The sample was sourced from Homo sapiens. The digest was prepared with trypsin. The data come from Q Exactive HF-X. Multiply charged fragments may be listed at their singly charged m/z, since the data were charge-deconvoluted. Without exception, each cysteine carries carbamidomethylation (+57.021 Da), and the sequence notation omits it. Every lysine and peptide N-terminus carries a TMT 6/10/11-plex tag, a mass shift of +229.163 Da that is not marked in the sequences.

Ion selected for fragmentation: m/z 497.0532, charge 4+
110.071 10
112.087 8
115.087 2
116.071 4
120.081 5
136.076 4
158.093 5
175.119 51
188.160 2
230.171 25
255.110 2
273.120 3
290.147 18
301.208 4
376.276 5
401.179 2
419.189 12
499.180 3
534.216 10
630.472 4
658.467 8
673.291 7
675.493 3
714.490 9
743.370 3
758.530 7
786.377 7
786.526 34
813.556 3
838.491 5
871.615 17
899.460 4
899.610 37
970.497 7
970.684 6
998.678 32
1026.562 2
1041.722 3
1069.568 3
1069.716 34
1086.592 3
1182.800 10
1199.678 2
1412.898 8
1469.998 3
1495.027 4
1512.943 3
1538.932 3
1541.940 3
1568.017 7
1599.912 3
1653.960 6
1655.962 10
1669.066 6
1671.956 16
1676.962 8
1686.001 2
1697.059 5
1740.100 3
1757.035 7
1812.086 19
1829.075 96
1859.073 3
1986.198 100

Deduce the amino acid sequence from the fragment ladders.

The precursor sits at m/z 497.0532 with charge 4+, so the neutral mass is 1984.184 Da.

y ions in order from the C-terminus, measured from water plus a proton (19.018):
y1 175.119: +156.101 = R
y2 290.147: +115.028 = D
y3 419.189: +129.042 = E
y4 534.216: +115.027 = D
y 1086.592: +552.376 = residues not identified by this step
y 1199.678: +113.086 = L/I
Remainder from the last y ion to MH+: 785.51 = residues not identified by this step

b ions, from the N-terminus, starting at a proton (1.007):
b1 301.208: +300.201 = A with the terminal +229.16
b2 658.467: +357.259 = K(+229.16)
b3 786.526: +128.059 = Q
b4 899.610: +113.084 = L/I
b5 998.678: +99.068 = V
b6 1069.716: +71.038 = A
b7 1182.800: +113.084 = L/I

Joining the ladders at b 1182.800 and y 534.216: 269.18 = possibly L/I + R

Sequence with mass gaps: AKQLVAL[269.18]DEDR. L is written for L/I.

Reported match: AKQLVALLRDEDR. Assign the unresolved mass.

LR weighs 269.185, for the gap of 269.18.
Its calculated mass is 1984.184 Da, and the precursor gives 1984.184.

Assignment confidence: 0.99
Ions assigned:
- 112.09: Imm-R-NH3
- 158.09: y1-NH3
- 175.12: y1
- 230.17: whole tag
- 273.12: y2-NH3
- 290.15: y2
- 301.21: b1
- 401.18: y3-H2O
- 419.19: y3
- 534.22: y4
- 630.47: a2
- 658.47: b2
- 673.29: y5-NH3
- 758.53: a3
- 786.38: y6-NH3
- 786.53: b3
- 871.62: a4
- 899.46: y7-NH3
- 899.61: b4
- 970.50: y8-NH3
- 970.68: a5
- 998.68: b5
- 1041.72: a6
- 1069.57: y9-NH3
- 1069.72: b6
- 1086.59: y9
- 1182.80: b7
- 1199.68: y10